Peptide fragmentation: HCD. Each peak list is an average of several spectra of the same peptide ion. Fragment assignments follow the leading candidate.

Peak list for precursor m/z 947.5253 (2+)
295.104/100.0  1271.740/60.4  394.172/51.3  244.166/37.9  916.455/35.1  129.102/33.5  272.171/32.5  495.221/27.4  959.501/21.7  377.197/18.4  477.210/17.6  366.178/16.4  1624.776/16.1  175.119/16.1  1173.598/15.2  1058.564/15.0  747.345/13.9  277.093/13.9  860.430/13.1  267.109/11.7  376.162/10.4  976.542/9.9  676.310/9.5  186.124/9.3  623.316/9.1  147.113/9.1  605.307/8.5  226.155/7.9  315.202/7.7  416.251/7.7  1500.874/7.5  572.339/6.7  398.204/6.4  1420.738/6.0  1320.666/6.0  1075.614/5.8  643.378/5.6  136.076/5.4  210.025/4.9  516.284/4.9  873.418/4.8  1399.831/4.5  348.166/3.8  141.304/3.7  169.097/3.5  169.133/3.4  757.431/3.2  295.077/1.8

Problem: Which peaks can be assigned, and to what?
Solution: 147.113 (y(1)) | 244.166 (y(2)) | 315.202 (y(3)) | 416.251 (y(4)) | 572.339 (y(6)) | 643.378 (y(7)) | 976.542 (y(10)) | 1075.614 (y(11)) | 1271.740 (y(13)) | 1399.831 (y(14)) | 1500.874 (y(15)) | 295.104 (b(2)) | 394.172 (b(3)) | 495.221 (b(4)) | 623.316 (b(5)) | 129.102 (y(1)-18) | 226.155 (y(2)-18) | 277.093 (b(2)-18) | 376.162 (b(3)-18) | 477.210 (b(4)-18) | 605.307 (b(5)-18) | 267.109 (a(2)) | 366.178 (a(3)) | 169.097 (internal AP) | 516.284 (internal PVVGY) | 136.076 (immonium Y)

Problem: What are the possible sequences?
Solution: [Formyl]-EHVTKPVVGYIAGVTAPK, probability 0.99

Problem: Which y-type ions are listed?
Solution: y1, y2, y3, y4, y6, y7, y10, y11, y13, y14 and y15.

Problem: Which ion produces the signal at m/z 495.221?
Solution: m/z: 495.221 | Ion: b(4) | Description: the first 4 residues (EHVT), charge 1+